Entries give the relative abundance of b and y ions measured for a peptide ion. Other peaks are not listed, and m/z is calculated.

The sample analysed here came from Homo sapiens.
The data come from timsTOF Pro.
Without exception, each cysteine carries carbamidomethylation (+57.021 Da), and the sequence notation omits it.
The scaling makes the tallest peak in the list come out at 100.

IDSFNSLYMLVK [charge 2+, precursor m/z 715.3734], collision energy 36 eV
<pre>
[316.15] 85 = b3
[359.27] 100 = y3
[463.22] 80 = b4
[490.31] 59 = y4
[653.37] 94 = y5
[766.45] 28 = y6
[853.49] 92 = y7
[967.53] 76 = y8
[1114.60] 81 = y9
[1201.63] 90 = y10
</pre>

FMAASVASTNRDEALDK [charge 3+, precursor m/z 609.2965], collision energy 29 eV
<pre>
[350.15] 75 = b3
[659.83] 37 = y12^2
[703.35] 55 = y13^2
[738.87] 36 = y14^2
[774.39] 39 = y15^2
[839.91] 100 = y16^2
[846.43] 40 = y7
[960.47] 22 = y8
[1219.59] 29 = y11
</pre>

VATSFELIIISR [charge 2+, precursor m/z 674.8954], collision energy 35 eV
<pre>
[262.15] 83 = y2
[272.16] 58 = b3
[375.24] 35 = y3
[488.32] 41 = y4
[601.40] 100 = y5
[635.30] 46 = b6
[714.49] 60 = y6
[748.39] 29 = b7
[843.53] 60 = y7
[990.60] 43 = y8
[1077.63] 64 = y9
[1178.68] 33 = y10
</pre>

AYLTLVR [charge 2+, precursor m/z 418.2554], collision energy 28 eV
<pre>
[387.27] 42 = y3
[449.24] 40 = b4
[488.32] 77 = y4
[601.40] 100 = y5
[764.47] 64 = y6
</pre>

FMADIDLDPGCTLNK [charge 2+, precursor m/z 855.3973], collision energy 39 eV
<pre>
[261.16] 64 = y2
[279.12] 47 = b2
[350.15] 50 = b3
[465.18] 81 = b4
[475.29] 89 = y4
[578.26] 67 = b5
[635.32] 54 = y5
[692.34] 52 = y6
[693.29] 23 = b6
[789.39] 100 = y7
[904.42] 50 = y8
[921.40] 32 = b8
[1017.50] 30 = y9
[1132.53] 14 = y10
[1235.51] 50 = b11
[1245.61] 42 = y11
[1360.64] 48 = y12
[1431.68] 57 = y13
</pre>

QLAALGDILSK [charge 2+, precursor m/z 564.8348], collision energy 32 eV
<pre>
[384.22] 55 = b4
[460.31] 76 = y4
[575.34] 71 = y5
[632.36] 50 = y6
[669.36] 40 = b7
[745.45] 100 = y7
[816.48] 71 = y8
[887.52] 92 = y9
[1000.60] 40 = y10
</pre>

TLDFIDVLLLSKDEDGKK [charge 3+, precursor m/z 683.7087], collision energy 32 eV
<pre>
[332.23] 42 = y3
[447.26] 46 = y4
[477.23] 53 = b4
[566.81] 83 = y10^2
[576.30] 22 = y5
[672.89] 67 = y12^2
[691.33] 65 = y6
[730.40] 88 = y13^2
[786.95] 68 = y14^2
[804.41] 45 = b7
[819.42] 40 = y7
[860.48] 100 = y15^2
[906.45] 50 = y8
[917.99] 77 = y16^2
[974.54] 42 = y17^2
[1019.54] 52 = y9
[1132.62] 44 = y10
[1245.70] 53 = y11
</pre>

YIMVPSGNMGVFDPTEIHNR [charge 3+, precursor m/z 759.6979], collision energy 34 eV
<pre>
[277.15] 20 = b2
[289.16] 22 = y2
[408.20] 28 = b3
[426.22] 21 = y3
[433.73] 35 = y7^2
[491.24] 22 = y8^2
[507.26] 13 = b4
[539.30] 19 = y4
[564.78] 7 = y9^2
[668.35] 16 = y5
[708.34] 19 = y12^2
[748.37] 11 = b7
[769.40] 20 = y6
[837.39] 25 = y15^2
[862.41] 16 = b8
[866.45] 44 = y7
[885.92] 100 = y16^2
[935.45] 57 = y17^2
[981.47] 23 = y8
[1000.97] 15 = y18^2
[1050.47] 15 = b10
[1128.54] 45 = y9
[1149.54] 5 = b11
[1284.63] 17 = y11
[1296.61] 13 = b12
</pre>

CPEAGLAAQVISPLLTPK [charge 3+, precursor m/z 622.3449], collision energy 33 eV
<pre>
[458.17] 37 = b4
[458.30] 59 = y4
[628.28] 19 = b6
[668.43] 56 = y6
[699.31] 56 = b7
[755.47] 41 = y7
[770.35] 24 = b8
[868.55] 36 = y8
[898.41] 100 = b9
[997.48] 7 = b10
[1166.71] 37 = y11
</pre>

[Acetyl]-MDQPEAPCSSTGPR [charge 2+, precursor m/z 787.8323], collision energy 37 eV
<pre>
[289.09] 65 = b2
[417.14] 53 = b3
[514.20] 53 = b4
[517.27] 68 = y5
[604.30] 42 = y6
[643.24] 100 = b5
[811.33] 51 = b7
[861.39] 92 = y8
[932.43] 66 = y9
[1061.47] 54 = y10
[1158.52] 62 = y11
</pre>

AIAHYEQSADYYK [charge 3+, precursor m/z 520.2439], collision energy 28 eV
<pre>
[310.18] 24 = y2
[473.24] 41 = y3
[588.27] 32 = y4
[659.30] 23 = y5
[685.33] 38 = b6
[687.80] 100 = y11^2
[746.34] 22 = y6
[813.39] 26 = b7
[874.39] 34 = y7
[900.42] 28 = b8
</pre>

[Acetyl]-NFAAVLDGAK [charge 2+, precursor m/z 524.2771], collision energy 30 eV
<pre>
[304.13] 32 = b2
[375.17] 26 = b3
[390.20] 8 = y4
[503.28] 42 = y5
[658.36] 20 = b6
[673.39] 100 = y7
[744.43] 83 = y8
[773.38] 43 = b7
</pre>

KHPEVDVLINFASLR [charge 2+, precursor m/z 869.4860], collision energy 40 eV
<pre>
[266.16] 100 = b2
[375.24] 36 = y3
[492.26] 74 = b4
[706.35] 47 = b6
[707.38] 70 = y6
[805.42] 86 = b7
[933.55] 48 = y8
[1031.59] 62 = b9
[1032.62] 46 = y9
[1147.65] 61 = y10
[1246.72] 55 = y11
[1472.81] 45 = y13
</pre>

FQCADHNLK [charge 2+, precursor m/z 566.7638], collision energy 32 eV
<pre>
[374.24] 100 = y3
[511.30] 39 = y4
[697.36] 36 = y6
[857.39] 71 = y7
[873.33] 43 = b7
</pre>